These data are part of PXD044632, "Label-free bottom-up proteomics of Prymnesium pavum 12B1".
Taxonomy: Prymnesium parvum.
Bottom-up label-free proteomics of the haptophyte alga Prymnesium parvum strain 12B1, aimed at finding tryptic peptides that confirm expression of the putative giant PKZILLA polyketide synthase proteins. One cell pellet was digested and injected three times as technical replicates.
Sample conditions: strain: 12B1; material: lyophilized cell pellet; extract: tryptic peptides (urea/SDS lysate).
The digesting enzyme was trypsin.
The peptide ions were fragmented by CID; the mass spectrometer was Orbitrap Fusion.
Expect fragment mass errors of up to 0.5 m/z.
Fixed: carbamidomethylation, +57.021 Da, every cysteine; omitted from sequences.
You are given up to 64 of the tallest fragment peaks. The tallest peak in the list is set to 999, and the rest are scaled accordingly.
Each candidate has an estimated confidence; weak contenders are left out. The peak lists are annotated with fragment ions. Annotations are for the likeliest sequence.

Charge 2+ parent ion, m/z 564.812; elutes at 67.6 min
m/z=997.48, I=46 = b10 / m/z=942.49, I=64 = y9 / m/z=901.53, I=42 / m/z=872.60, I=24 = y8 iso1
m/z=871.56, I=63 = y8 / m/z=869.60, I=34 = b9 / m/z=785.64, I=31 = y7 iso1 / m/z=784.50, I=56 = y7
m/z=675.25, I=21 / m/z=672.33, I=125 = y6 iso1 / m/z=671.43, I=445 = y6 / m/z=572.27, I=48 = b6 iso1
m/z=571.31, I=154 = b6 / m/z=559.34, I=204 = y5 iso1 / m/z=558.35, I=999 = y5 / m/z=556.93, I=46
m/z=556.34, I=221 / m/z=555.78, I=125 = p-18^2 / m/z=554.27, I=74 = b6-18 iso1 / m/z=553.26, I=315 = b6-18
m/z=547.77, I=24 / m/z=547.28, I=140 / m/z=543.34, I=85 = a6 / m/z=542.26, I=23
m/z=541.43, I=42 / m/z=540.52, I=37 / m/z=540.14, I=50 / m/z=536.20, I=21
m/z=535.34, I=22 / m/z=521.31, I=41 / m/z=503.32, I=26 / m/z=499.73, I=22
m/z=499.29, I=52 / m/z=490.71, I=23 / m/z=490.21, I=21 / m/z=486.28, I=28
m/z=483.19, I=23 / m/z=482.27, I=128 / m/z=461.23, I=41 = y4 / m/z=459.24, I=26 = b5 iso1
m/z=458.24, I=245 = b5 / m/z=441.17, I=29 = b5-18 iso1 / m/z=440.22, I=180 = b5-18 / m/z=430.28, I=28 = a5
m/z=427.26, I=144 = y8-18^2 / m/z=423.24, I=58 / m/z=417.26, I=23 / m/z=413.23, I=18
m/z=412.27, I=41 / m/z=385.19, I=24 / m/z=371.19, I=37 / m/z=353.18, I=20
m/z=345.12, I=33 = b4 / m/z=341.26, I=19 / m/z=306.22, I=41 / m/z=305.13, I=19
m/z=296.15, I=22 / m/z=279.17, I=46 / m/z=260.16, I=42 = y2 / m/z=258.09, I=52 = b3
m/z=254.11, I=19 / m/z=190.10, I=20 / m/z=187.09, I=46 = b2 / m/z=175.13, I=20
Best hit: GEASILPSNKL
Est. probability: 99%
Mods: none; Calculated monoisotopic mass: 1127.6186 Da; Cleavages seen: 8 of 10; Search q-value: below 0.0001; Protein match: Uncharacterized protein (AB1Y20_015623, A0AB34K125); Species: Prymnesium parvum; Neutral mass: 1127.609 Da